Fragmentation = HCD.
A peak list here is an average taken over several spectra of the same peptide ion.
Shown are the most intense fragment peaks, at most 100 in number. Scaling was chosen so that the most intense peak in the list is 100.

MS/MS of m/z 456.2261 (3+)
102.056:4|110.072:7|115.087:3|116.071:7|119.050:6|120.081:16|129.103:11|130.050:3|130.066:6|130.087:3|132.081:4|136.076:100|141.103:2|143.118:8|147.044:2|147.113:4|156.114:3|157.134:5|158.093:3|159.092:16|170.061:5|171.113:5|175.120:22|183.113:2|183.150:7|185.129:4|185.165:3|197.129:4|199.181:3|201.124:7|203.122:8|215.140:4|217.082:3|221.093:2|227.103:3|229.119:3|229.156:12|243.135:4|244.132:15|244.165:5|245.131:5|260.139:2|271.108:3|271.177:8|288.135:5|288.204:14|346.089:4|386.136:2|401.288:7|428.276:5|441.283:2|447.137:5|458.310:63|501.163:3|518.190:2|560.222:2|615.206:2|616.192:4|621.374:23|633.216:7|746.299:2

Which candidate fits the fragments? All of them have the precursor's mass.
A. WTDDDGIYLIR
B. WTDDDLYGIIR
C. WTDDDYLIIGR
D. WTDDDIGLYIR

Candidate B.

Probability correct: 99%
Annotated peaks: Y immonium (136.076), internal-GI-CO (143.118), y1-NH3 (158.093), W immonium (159.092), internal-GI (171.113), y1 (175.120), internal-DL-CO (201.124), internal-TD (217.082), internal-YG (221.093), internal-DL (229.119), a2 (260.139), y2-NH3 (271.177), b2 (288.135), y2 (288.204), internal-DDD (346.089), y3 (401.288), y4-NH3 (441.283), internal-TDDD (447.137), y4 (458.310), b4 (518.190), b5-H2O (615.206), y5 (621.374), b5 (633.216), b6 (746.299)